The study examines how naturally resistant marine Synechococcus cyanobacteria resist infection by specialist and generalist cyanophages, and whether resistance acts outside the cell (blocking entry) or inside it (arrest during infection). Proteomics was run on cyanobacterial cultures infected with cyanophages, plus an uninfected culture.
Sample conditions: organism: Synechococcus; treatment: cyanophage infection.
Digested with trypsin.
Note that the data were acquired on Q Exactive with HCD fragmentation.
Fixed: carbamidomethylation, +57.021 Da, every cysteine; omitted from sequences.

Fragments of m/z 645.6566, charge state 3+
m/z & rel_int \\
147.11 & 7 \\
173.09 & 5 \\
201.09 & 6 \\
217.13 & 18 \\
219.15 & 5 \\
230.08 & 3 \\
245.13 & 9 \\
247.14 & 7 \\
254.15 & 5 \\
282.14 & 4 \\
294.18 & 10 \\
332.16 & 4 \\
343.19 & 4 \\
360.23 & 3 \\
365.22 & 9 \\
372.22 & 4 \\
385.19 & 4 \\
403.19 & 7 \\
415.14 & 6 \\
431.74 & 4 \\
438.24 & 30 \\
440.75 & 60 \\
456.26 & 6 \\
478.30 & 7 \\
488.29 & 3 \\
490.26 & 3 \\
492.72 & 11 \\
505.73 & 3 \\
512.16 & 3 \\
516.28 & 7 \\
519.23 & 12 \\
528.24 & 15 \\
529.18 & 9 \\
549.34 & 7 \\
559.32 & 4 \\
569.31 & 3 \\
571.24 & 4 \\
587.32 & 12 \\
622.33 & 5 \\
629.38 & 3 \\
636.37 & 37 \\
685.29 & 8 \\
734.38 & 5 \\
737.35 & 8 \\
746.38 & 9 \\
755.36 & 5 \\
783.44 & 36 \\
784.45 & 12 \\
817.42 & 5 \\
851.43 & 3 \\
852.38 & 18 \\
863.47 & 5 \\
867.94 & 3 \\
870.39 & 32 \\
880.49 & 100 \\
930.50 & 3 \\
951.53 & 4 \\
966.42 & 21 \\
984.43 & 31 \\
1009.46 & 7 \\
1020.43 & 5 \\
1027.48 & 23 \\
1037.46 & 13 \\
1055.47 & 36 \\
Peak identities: y1 +K (147.11) | y2 +F (294.18) | y3 +A (365.22) | y4 +L (478.30) | y5 +A (549.34) | y6 +S (636.37) | y7 +F (783.44) | y8 +P (880.49) | y8^2 (440.75) | y9 +A (951.53) | y16^2 (867.94) | b2 +EA (201.09) | b4 +VR (456.26) | b7 +PSD (755.36) | b8 +D (870.39) | b9 +N (984.43) | b9^2 (492.72) | b10 +A (1055.47) | b10^2 (528.24) | y8-H2O^2 (431.74) | b3-H2O (282.14) | b4-H2O (438.24) | b6-H2O (622.33) | b7-H2O (737.35) | b8-H2O (852.38) | b9-H2O (966.42) | b10-H2O (1037.46) | b10-H2O^2 (519.23) | a2 (173.09) | a10 (1027.48) | PF-CO internal (217.13) | DN internal (230.08) | PF internal (245.13) | PFS internal (332.16) | SALA internal (343.19) | APFS internal (403.19) | PSDD internal (415.14) | PFSAL internal (516.28) | PFSALA internal (587.32)
Assignment: EAVRPSDDNAPFSALAFK, confident
Modifications: none
Molecular formula: C86H131N23O28
Precursor error: -2.8 ppm
Bonds covered: 13 of 17
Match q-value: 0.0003
Measured neutral mass: 1933.948 Da
Order not shown by the fragments: E1-A2, V3-R4, P5-D7